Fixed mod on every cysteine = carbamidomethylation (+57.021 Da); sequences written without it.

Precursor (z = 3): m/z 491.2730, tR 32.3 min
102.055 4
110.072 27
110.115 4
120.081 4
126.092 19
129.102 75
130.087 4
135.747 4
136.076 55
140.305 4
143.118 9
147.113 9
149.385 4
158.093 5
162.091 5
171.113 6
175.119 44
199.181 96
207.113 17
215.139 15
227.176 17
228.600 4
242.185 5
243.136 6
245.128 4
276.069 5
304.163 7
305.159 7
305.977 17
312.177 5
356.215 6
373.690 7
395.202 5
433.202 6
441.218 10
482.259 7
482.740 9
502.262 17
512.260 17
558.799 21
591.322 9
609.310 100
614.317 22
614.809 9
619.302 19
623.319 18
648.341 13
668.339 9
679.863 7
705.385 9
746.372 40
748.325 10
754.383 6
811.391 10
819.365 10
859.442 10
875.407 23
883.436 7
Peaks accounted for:
m/z 102.06: imm E
m/z 110.07: imm H
m/z 158.09: y1-17
m/z 175.12: y1
m/z 199.18: a2
m/z 215.14: int. IE-28
m/z 227.18: b2
m/z 242.19: int. LK
m/z 243.14: int. IE
m/z 304.16: y2
m/z 305.16: y5^2+
m/z 356.22: b3
m/z 373.69: y6^2+
m/z 395.20: int. KEH
m/z 441.22: y3
m/z 502.26: y8^2+
m/z 512.26: y4
m/z 558.80: y9^2+
m/z 609.31: y5
m/z 614.32: y10-18^2+
m/z 614.81: y10-17^2+
m/z 623.32: y10^2+
m/z 679.86: y11^2+
m/z 746.37: y6
m/z 875.41: y7
What it could be:
#1 LIELKEHPAHER - 0.99
Elemental formula: C65H106N20O19
Monoisotopic mass: 1470.7943 Da
Error: +1.9 ppm
Intensity explained: 58%
Bond coverage: 11 of 11
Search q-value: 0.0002
Protein's organism: Homo sapiens

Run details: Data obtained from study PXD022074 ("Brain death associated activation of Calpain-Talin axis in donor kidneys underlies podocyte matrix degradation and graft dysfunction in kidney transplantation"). Taxon: Homo sapiens. Protease: trypsin. Analysis was carried out on Q Exactive HF.